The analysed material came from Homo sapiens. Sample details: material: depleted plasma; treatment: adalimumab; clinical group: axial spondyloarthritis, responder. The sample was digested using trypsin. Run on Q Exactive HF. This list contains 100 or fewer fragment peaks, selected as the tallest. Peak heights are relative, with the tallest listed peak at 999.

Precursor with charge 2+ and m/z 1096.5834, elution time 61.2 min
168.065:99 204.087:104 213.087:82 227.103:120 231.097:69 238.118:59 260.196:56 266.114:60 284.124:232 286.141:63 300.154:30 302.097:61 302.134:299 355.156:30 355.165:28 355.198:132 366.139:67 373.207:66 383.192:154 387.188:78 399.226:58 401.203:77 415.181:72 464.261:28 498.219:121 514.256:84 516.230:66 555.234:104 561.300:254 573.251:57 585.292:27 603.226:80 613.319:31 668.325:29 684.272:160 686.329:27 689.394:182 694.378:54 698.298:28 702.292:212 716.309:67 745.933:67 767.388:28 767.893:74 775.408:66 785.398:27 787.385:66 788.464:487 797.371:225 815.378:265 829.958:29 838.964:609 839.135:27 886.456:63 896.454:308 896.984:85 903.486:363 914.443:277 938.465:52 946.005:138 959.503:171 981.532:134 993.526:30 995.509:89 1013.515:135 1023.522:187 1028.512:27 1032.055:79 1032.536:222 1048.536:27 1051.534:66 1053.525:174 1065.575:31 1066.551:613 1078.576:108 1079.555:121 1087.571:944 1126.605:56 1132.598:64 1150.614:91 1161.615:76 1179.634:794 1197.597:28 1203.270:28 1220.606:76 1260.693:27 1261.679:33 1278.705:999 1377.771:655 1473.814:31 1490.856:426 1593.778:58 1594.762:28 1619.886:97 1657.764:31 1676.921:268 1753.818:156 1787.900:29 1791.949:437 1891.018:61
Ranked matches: {"ETAVDGELVVLYDVKREEK": "90%"}
PTMs: none; Bond coverage: 16 of 18; Source protein: Inter-alpha-trypsin inhibitor heavy chain H2 (ITIH2, P19823); Species: Homo sapiens; Measured neutral mass: 2191.152 Da; Residues the ladder does not order: R16-E18
Peak labels:
b2-H2O	213.087
b2	231.097
b3-H2O	284.124
int(AVD)	286.141
int(GEL)	300.154
int(DGE)	302.097
b3	302.134
a4	373.207
b4-H2O	383.192
y3-H2O	387.188
int(GELV)	399.226
b4	401.203
int(DGEL)	415.181
b5-H2O	498.219
b5	516.230
y4	561.300
b6	573.251
y5	689.394
b7	702.292
y12++	745.933
a8	787.385
y6	788.464
b8-H2O	797.371
b8	815.378
y14-H2O++	829.958
y14++	838.964
y7-NH3	886.456
y7	903.486
b9	914.443
y16++	946.005
y17++	981.532
b10-H2O	995.509
b10	1013.515
b18++	1023.522
y18++	1032.055
y8-H2O	1048.536
y8	1066.551
parent-H2O++	1087.571
b11	1126.605
y9-H2O	1161.615
y9	1179.634
y10-H2O	1260.693
y10-NH3	1261.679
y10	1278.705
y11	1377.771
y12	1490.856
y13	1619.886
y14	1676.921
y15	1791.949
y16	1891.018